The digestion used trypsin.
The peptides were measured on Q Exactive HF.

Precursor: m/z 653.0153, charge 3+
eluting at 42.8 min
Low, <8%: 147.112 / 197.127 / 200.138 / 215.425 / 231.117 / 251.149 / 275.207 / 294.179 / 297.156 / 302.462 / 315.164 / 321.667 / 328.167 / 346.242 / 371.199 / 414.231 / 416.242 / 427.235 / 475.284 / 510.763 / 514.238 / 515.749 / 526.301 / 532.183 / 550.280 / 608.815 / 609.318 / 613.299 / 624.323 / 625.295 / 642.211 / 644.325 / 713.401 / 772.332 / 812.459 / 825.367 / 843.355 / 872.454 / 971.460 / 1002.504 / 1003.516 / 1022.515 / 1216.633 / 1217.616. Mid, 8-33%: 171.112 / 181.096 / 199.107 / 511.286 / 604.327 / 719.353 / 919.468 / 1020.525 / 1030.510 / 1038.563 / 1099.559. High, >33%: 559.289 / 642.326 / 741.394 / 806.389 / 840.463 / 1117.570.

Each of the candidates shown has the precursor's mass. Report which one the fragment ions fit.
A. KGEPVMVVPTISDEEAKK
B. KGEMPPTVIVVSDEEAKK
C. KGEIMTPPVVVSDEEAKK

Answer: A
The matched b and y ions number 21 for A, 8 for B and 9 for C.

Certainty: 99%
Peak identities: 147.11: y1, 171.11: PT-28 internal, 181.10: PT-18 internal, 197.13: PV internal, 199.11: PT internal, 200.14: AK internal, 231.12: VM internal, 275.21: y2, 297.16: b3-18, 315.16: b3, 321.67: b6^2, 328.17: PVM internal, 346.24: y3, 371.20: b7^2, 427.24: PVMV internal, 475.28: y4, 510.76: y9^2, 511.29: b5, 526.30: PVMVV internal, 550.28: y10-18^2, 559.29: y10^2, 604.33: y5, 624.32: b6-18, 625.30: b6-17, 642.33: b6, 713.40: a7, 719.35: y6, 741.39: b7, 806.39: y7, 840.46: b8, 919.47: y8, 1002.50: y9-18, 1003.52: y9-18 13C, 1020.53: y9, 1038.56: b10, 1099.56: y10-18, 1117.57: y10, 1216.63: y11